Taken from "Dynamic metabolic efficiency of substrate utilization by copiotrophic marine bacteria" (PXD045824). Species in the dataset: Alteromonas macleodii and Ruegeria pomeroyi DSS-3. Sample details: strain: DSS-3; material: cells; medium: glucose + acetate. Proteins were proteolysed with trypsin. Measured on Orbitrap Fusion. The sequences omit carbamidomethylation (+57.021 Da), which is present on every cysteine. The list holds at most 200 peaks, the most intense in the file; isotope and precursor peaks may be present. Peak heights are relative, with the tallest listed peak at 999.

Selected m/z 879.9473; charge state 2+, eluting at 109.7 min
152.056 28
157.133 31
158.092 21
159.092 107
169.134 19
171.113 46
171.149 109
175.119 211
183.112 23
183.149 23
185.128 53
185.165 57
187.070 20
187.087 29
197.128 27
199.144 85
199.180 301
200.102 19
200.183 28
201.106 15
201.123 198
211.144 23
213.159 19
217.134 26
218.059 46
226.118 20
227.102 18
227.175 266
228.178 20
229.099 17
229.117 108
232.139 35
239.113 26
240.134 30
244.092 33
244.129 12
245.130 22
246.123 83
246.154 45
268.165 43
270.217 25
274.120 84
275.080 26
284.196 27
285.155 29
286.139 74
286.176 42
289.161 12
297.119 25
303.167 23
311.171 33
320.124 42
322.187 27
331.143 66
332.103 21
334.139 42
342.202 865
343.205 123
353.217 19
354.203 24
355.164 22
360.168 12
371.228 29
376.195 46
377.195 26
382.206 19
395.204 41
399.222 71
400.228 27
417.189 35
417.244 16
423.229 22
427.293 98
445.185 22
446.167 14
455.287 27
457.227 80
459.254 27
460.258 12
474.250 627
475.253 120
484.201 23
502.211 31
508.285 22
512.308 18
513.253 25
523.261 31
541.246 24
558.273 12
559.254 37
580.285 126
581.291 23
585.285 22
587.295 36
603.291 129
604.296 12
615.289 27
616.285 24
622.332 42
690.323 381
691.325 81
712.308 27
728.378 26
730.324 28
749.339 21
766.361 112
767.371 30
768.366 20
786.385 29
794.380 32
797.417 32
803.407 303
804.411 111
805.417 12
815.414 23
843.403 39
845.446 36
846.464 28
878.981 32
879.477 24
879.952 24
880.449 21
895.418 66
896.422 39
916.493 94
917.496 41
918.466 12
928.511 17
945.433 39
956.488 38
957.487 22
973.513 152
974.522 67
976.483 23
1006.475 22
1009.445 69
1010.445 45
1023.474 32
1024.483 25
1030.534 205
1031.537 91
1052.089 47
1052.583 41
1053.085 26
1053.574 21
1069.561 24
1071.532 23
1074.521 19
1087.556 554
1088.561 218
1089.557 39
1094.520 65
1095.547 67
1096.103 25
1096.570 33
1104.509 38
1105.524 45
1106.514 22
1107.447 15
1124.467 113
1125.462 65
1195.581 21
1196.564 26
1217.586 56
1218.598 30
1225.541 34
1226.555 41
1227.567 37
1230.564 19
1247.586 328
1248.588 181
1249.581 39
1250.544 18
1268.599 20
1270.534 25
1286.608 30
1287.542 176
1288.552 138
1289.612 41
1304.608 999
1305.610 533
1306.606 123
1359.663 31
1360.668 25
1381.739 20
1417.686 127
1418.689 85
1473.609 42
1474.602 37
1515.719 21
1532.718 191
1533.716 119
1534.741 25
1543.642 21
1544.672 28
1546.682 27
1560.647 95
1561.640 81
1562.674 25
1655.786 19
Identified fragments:
y1 175.12
y2 246.15
y4 474.25
y5 603.29
y6 690.32
y7 803.41
y8 916.49
y9 973.51
y10 1030.53
y11 1087.56
y12 1247.59
y13 1304.61
y14 1417.69
y15 1532.72
b2 227.18
b3 342.20
b4 455.29
b5 512.31
b8 786.39
b9 843.40
b10 956.49
b11 1069.56
y1-NH3 158.09
y3-NH3 360.17
y4-NH3 457.23
y5-H2O 585.29
y12-NH3 1230.56
y12-H2O++ 615.29
y13-H2O 1286.61
a2 199.18
a4 427.29
p++ 879.95
int. IG 171.11
int. LS-H2O 183.11
int. PM-CO 201.11
int. LS 201.12
int. GC 218.06
int. EP 227.10
int. PM 229.10
int. LD 229.12
int. GCG 275.08
int. GLL 284.20
int. GGGL 285.16
int. DIG 286.14
int. IGC 331.14
int. GCGG 332.10
int. GLLS 371.23
int. LDIG 399.22
int. DIGC 446.17
a2 M+1 200.18
b2 M+1 228.18
b3 M+1 343.21
int. LDIG M+1 400.23
y4 M+1 475.25
y5 M+1 604.30
y6 M+1 691.33
y7 M+1 804.41
y7 M+2 805.42
p++ M+1 880.45
y8 M+1 917.50
b10 M+1 957.49
y9 M+1 974.52
y10 M+1 1031.54
y11 M+1 1088.56
y11 M+2 1089.56
y12 M+1 1248.59
y12 M+2 1249.58
y13 M+1 1305.61
y13 M+2 1306.61
y14 M+1 1418.69
y15 M+1 1533.72
Sequences that fit:
#1 LLDIGCGGGLLSEPMAR, probability 99%
Mods: only the fixed ones | Precursor error: -0.2 ppm | Bond coverage: 14 of 16 | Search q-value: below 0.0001 | Protein: Ubiquinone biosynthesis O-methyltransferase (ubiG, Q5LWM6) | Measured neutral mass: 1757.880 Da | Order not fixed by the main ion series: P14-M15